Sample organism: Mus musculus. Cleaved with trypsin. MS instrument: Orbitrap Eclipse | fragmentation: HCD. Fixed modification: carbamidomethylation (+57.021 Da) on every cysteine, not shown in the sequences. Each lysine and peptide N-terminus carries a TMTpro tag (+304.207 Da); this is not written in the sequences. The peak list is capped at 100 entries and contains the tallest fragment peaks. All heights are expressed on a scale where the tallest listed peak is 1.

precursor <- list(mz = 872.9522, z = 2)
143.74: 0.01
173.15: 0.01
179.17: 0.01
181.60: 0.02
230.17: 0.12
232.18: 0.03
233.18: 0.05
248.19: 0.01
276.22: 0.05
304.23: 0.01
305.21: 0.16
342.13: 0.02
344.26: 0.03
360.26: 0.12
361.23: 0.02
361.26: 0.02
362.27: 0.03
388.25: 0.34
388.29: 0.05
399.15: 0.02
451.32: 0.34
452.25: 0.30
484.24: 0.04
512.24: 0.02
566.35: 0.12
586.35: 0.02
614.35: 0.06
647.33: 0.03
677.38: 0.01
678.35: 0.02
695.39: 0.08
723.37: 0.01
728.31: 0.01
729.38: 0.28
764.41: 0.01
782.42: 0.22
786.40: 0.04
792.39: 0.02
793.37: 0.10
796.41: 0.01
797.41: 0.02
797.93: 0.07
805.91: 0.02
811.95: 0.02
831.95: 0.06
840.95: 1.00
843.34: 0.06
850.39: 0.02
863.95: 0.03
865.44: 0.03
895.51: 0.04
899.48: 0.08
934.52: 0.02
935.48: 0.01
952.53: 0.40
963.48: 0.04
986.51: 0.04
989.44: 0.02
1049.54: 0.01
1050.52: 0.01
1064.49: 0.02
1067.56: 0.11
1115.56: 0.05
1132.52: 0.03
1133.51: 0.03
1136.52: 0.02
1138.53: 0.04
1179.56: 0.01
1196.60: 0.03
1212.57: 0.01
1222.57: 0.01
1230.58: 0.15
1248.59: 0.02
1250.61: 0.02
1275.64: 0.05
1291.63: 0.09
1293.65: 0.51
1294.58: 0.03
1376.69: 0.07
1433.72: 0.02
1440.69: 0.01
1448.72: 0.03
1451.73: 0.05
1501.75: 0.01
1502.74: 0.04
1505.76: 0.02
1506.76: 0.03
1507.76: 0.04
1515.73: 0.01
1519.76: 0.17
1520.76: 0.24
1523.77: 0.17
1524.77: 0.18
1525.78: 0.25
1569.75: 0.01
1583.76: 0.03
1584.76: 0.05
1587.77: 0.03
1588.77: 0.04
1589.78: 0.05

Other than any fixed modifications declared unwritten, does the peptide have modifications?
Yes, the peptide carries oxidation on M1.

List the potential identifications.
#1 M[+15.9949]PEDGLSEDK (firm)

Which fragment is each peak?
  840.95 precursor-CH4SO++
  1293.65 y9+
  952.53 y6+
  451.32 y1+
  452.25 b1+
  729.38 b4-CH4SO+
  782.42 y4+
  305.21 tag ion
  1230.58 b9-CH4SO+
  566.35 y2+
  1067.56 y7+
  793.37 b4+
  899.48 b6-CH4SO+
  695.39 y3+
  614.35 b3-CH4SO+
  1115.56 b8-CH4SO+
  1275.64 y9-H2O+
  786.40 b5-CH4SO+
  895.51 y5+
  963.48 b6+
  986.51 b7-CH4SO+
  1294.58 b9+
  647.33 y9++
  1196.60 y8+
  863.95 precursor-H2O++
  678.35 b3+
  342.13 internal PED
  934.52 y6-H2O+
  399.15 internal PEDG
  512.24 internal PEDGL
  850.39 b5+
  1049.54 y7-H2O+
  764.41 y4-H2O+
  1050.52 b7+
  1179.56 b8+
  935.48 a6+
  677.38 y3-H2O+

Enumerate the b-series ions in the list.
b1, b3, b4, b5, b6, b7, b8 and b9.

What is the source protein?
Caldesmon 1 (Cald1, E9QA15), residues 598 to 607.

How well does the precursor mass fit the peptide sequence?
Referenced to the computed m/z of 872.9496, the error is +3.0 ppm.